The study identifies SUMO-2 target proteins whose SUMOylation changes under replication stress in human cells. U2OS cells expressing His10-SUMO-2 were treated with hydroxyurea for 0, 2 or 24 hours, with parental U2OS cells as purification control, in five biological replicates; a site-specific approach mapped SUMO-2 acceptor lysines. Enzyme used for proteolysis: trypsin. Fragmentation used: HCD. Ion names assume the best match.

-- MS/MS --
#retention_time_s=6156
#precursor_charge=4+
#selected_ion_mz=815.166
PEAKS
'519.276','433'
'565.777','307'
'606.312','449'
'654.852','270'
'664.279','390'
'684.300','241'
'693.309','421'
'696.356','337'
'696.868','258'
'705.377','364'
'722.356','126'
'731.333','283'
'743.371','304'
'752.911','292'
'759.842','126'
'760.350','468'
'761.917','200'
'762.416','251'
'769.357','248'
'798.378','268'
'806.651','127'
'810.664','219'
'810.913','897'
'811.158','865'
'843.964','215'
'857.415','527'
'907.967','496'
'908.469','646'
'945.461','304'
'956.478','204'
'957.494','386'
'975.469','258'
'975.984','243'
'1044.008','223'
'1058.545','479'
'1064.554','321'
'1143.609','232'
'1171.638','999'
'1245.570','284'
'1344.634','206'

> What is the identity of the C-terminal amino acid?
Lysine, written K.

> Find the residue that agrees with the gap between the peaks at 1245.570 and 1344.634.
The gap amounts to 99.064; the matching residue is valine (V) at residue mass 99.068.

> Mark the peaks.
519.276: y(5)
606.312: y(6) +S
743.371: y(7) +H
857.415: y(8) +N
956.478: y(9) +V
565.777: y(11)^2 +SS
1245.570: y(12) +D
1344.634: y(13) +V
722.356: y(14)^2 +V
975.469: y(18)^2
1044.008: y(19)^2 +H
945.461: b(8)
1058.545: b(9) +L
1171.638: b(10) +L
654.852: b(11)^2 +H
705.377: b(12)^2 +T
761.917: b(13)^2 +I
907.967: b(15)^2 +YE
957.494: b(16)^2 +V
1064.554: b(18)^2 +VD
696.356: b(12)-H2O^2
696.868: b(12)-NH3^2
752.911: b(13)-H2O^2
810.664: precursor-H2O^4
810.913: precursor-NH3^4
762.416: b(13)^2 13C
811.158: precursor-NH3^4 13C
908.469: b(15)^2 13C

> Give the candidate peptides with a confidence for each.
[Carbamyl]-VTREDITSLLHTIYEVVDSSVNHSPTSSK [almost certain, 99%]

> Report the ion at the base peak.
It is b(10) at m/z 1171.638: the first 10 residues (VTREDITSLL), charge 1+.